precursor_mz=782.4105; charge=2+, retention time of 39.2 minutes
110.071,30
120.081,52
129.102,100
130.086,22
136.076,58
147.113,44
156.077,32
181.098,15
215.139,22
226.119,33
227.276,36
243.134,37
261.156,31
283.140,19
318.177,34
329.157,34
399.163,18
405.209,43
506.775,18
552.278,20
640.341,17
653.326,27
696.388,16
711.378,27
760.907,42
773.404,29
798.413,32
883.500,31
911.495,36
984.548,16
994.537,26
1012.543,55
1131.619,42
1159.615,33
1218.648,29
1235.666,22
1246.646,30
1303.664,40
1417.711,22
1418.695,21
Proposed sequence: no confident match

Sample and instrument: For digestion, trypsin was used. Precursor fragmentation: HCD.